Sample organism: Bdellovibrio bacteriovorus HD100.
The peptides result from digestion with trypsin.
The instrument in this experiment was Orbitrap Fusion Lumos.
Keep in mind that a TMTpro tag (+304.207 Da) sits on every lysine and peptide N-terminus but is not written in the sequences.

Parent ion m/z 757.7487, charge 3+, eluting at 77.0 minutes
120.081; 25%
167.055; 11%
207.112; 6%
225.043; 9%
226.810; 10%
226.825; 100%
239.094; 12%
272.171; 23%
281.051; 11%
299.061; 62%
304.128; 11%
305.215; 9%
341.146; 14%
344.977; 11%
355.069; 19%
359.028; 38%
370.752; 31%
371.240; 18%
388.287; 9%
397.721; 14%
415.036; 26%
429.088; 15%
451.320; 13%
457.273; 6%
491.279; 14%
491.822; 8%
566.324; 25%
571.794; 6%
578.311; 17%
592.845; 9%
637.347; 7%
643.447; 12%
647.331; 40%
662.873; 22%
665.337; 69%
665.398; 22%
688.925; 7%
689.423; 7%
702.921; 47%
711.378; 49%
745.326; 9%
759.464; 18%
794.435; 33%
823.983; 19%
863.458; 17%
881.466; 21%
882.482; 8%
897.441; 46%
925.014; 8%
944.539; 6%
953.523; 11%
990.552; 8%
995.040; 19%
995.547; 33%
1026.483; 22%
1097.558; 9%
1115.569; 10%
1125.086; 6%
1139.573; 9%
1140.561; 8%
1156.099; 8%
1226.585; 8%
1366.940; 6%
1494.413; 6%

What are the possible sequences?
1. ADSSPPLKIESDGTVF: 0.99

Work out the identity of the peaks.
120.081 imm(F)
305.215 whole tag
491.279 b2
578.311 b3
637.347 a4
643.447 internal-PLK
647.331 b4-H2O
665.337 b4
702.921 b8^2
759.464 b9^2
823.983 b10^2
925.014 b12^2
953.523 b13^2
995.040 b14-H2O^2
995.547 b14-H2O^2 iso1

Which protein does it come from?
Uracil phosphoribosyltransferase (Bd1532, Q6MMU1), residues 390 to 405.

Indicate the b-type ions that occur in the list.
b2, b3, b4, b8, b9, b10, b12 and b13.

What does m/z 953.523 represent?
Peak at m/z 953.523, assigned b13^2: the first 13 residues (ADSSPPLKIESDG), charge 2+.